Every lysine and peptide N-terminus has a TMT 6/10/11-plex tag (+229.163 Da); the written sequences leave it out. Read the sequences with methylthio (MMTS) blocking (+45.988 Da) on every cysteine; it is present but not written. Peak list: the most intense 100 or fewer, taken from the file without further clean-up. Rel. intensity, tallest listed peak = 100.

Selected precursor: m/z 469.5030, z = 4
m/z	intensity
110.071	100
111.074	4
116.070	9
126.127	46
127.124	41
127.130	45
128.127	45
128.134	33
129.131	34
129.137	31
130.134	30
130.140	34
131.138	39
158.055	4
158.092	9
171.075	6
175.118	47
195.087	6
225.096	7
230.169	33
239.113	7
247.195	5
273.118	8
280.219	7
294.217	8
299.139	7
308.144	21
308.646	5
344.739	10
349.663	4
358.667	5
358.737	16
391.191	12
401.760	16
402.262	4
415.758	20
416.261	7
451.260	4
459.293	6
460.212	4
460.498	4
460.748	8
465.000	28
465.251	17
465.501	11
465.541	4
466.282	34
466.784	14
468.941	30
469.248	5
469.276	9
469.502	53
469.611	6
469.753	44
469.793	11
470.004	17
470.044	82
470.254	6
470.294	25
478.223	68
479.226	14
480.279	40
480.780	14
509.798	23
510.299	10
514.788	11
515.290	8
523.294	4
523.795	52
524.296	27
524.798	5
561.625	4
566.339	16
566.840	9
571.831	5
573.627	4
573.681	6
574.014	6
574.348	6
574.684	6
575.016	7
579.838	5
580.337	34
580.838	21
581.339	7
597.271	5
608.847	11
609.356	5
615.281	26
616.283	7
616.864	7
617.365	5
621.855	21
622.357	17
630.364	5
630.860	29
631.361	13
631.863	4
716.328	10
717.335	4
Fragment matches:
- 175.118: y1
- 391.191: y3
- 478.223: y4
- 615.281: y5
- 308.144: y5^2
- 716.328: y6
- 358.667: y6^2
- 294.217: b1^2
- 358.737: b2^2
- 415.758: b3^2
- 480.279: b4^2
- 523.795: b5^2
- 580.337: b6^2
- 630.860: b7^2
- 158.092: y1-NH3
- 273.118: y2-NH3
- 460.212: y4-H2O
- 597.271: y5-H2O
- 299.139: y5-H2O^2
- 349.663: y6-H2O^2
- 514.788: b5-H2O^2
- 621.855: b7-H2O^2
- 465.000: precursor-H2O^4
- 465.251: precursor-NH3^4
- 469.502: precursor^4
- 225.096: HS internal
- 239.113: TH internal
- 110.071: Imm-H
- 230.169: whole tag
- 126.127: reporter ion
- 127.124: reporter ion
- 127.130: reporter ion
- 128.127: reporter ion
- 128.134: reporter ion
- 129.131: reporter ion
- 129.137: reporter ion
- 130.134: reporter ion
- 130.140: reporter ion
- 131.138: reporter ion
- 111.074: Imm-H iso1
- 308.646: y5^2 iso1
- 416.261: b3^2 iso1
- 465.501: precursor-NH3^4 iso1
- 469.753: precursor^4 iso1
- 470.004: precursor^4 iso2
- 470.254: precursor^4 iso3
- 479.226: y4 iso1
- 480.780: b4^2 iso1
- 515.290: b5-H2O^2 iso1
- 524.296: b5^2 iso1
- 524.798: b5^2 iso2
- 580.838: b6^2 iso1
- 581.339: b6^2 iso2
- 616.283: y5 iso1
- 622.357: b7-H2O^2 iso1
- 631.361: b7^2 iso1
- 631.863: b7^2 iso2
- 717.335: y6 iso1
First choice: KENESLTHSTDR
How sure: very strong
Formula: C72[13C]8H133N21[15N]2O28; Explained intensity: 74%; From protein: Palladin (Palld, P0C5E3); Location: 546-557; Order taken from the database: T10-D11

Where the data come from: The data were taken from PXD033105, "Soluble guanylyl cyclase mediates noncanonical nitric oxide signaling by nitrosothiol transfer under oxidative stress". Organisms in this study: Mus musculus and Rattus norvegicus. The protease used was trypsin. Mass spectrometer used: Q Exactive HF.